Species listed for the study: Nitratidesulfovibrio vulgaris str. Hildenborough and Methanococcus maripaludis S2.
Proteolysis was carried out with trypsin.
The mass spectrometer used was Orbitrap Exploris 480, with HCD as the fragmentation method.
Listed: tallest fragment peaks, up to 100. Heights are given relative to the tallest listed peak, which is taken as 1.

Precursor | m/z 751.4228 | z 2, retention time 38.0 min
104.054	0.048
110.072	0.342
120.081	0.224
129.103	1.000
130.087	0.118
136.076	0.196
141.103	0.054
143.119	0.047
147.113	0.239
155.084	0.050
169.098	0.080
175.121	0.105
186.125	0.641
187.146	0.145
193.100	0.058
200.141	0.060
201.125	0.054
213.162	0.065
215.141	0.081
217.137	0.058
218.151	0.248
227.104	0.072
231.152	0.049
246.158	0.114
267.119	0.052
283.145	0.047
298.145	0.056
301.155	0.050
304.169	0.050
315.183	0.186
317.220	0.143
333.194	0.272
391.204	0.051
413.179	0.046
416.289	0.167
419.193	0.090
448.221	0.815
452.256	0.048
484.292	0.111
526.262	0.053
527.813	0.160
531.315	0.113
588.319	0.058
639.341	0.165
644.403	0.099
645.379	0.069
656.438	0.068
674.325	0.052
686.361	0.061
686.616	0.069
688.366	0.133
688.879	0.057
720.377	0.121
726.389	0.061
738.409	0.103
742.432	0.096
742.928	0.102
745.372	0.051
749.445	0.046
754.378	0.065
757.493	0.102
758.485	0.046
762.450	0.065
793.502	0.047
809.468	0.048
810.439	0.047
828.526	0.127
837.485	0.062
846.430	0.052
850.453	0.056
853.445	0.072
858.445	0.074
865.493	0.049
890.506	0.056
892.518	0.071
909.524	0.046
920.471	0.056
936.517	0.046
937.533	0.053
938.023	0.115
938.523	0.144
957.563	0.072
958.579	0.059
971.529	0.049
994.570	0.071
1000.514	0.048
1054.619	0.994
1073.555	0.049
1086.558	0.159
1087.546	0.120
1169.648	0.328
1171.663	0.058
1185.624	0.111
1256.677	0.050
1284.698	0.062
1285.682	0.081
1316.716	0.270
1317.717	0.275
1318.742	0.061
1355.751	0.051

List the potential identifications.
  GKFDPEALLDVVAK - 99%

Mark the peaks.
mz,ion
147.113,y1 +K
218.151,y2 +A
317.220,y3 +V
416.289,y4 +V
531.315,y5 +D
644.403,y6 +L
757.493,y7 +L
828.526,y8 +A
957.563,y9 +E
1054.619,y10 +P
527.813,y10^2
1169.648,y11 +D
1316.716,y12 +F
186.125,b2 +GK
333.194,b3 +F
448.221,b4 +D
674.325,b6 +PE
858.445,b8 +AL
971.529,b9 +L
1086.558,b10 +D
1185.624,b11 +V
1284.698,b12 +V
129.103,y1-H2O
130.087,y1-NH3
200.141,y2-H2O
201.125,y2-NH3
169.098,b2-NH3
315.183,b3-H2O
227.104,int PE
639.341,int PEALLD
120.081,imm. F
1317.717,y12+i

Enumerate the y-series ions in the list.
y1, y2, y3, y4, y5, y6, y7, y8, y9, y10, y11 and y12.

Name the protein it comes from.
AMP-binding protein (DVU_2250, Q729U8, Nitratidesulfovibrio vulgaris), residues 270 to 283.

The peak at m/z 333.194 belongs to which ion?
The annotation at m/z 333.194 is b3, which stands for the first 3 residues (GKF), charge 1+.

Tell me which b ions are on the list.
b2, b3, b4, b6, b8, b9, b10, b11 and b12.